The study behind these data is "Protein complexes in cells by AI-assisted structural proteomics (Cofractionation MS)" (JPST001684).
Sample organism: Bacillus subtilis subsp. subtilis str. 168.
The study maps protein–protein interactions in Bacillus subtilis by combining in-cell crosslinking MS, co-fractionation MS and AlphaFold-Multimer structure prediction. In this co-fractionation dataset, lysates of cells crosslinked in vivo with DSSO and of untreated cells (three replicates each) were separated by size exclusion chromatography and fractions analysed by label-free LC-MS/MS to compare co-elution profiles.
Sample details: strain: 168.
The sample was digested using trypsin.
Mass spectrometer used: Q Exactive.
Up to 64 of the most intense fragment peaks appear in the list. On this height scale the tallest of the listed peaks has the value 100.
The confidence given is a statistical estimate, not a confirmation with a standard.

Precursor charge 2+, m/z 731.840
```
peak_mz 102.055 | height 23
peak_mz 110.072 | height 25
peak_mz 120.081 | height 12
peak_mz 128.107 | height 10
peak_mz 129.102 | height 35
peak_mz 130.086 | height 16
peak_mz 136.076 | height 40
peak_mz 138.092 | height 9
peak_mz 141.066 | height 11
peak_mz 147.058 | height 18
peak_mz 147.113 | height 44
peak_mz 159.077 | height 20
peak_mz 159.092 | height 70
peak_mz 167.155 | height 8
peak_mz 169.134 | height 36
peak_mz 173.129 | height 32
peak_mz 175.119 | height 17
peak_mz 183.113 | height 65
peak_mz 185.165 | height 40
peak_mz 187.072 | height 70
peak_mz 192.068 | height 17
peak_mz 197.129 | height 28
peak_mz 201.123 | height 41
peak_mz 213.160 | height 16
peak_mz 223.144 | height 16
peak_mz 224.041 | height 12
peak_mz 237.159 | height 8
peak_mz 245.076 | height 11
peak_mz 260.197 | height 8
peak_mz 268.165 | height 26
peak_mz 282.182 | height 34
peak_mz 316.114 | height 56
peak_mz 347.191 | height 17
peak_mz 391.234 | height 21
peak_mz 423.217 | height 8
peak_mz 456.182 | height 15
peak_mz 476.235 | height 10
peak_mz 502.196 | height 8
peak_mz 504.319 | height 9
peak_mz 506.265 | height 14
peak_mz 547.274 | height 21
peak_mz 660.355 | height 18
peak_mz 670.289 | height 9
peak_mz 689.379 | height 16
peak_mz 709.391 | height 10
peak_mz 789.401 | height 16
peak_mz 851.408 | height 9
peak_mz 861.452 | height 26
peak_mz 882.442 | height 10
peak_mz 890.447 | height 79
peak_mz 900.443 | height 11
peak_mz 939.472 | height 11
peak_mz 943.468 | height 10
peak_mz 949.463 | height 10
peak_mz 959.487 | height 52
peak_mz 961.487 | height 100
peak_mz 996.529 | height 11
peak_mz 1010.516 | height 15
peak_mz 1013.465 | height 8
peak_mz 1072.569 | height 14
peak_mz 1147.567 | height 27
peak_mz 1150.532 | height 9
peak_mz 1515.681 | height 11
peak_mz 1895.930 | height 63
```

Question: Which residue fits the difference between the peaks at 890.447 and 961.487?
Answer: Subtraction gives 71.040, which matches the residue mass of alanine (A) (71.037).

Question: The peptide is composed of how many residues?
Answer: 13 residues.

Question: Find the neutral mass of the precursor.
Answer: 1461.665 Da, found by subtracting 1.00728 from the m/z and multiplying the difference by 2.

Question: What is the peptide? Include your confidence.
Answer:
1. ADEWATEIAEAEK [0.99]

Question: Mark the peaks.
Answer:
| m/z | ion |
|---|---|
| 102.06 | imm. E |
| 129.10 | y1-H2O |
| 130.09 | y1-NH3 |
| 147.11 | y1 |
| 159.08 | a2 |
| 159.09 | imm. W |
| 187.07 | b2 |
| 316.11 | b3 |
| 347.19 | y3 |
| 476.24 | y4 |
| 502.20 | b4 |
| 547.27 | y5 |
| 660.36 | y6 |
| 789.40 | y7 |
| 890.45 | y8 |
| 943.47 | y9-H2O |
| 961.49 | y9 |
| 1147.57 | y10 |

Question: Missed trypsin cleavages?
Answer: Missed sites: 0.

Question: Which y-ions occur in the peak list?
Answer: y1, y3, y4, y5, y6, y7, y8, y9 and y10.

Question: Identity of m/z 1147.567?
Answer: m/z 1147.567 is labelled y10, which refers to the last 10 residues (WATEIAEAEK), charge 1+.

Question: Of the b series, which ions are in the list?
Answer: b2, b3 and b4.